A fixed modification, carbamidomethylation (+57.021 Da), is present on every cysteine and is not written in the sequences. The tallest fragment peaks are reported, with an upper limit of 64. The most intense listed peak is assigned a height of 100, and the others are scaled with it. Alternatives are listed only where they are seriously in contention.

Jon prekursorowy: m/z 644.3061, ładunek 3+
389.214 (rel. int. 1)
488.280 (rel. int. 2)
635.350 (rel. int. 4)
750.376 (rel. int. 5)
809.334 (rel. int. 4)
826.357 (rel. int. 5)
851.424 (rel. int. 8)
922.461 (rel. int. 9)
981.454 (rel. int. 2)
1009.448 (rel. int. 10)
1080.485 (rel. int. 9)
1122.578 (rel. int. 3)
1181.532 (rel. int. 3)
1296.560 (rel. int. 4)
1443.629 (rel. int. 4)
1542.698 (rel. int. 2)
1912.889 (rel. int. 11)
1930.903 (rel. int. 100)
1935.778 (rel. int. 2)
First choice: HAHGDQYK(lac)ATDFVVDR
Estimated probability: 0.40
Next best: other, 0.60
Precursor neutral mass: 1929.896 Da
Labelled peaks:
389.214 y3
488.280 y4
635.350 y5
750.376 y6
809.334 b7
851.424 y7
922.461 y8
981.454 a8
1009.448 b8
1080.485 b9
1122.578 y9
1181.532 b10
1296.560 b11
1443.629 b12
1542.698 b13
1930.903 precursor

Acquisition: The sample was obtained from Mus musculus. Conditions of this sample: material: kidney. The digest was prepared with trypsin. The peptides were measured on timsTOF Pro. Multiply charged fragments may be listed at their singly charged m/z, since the data were charge-deconvoluted.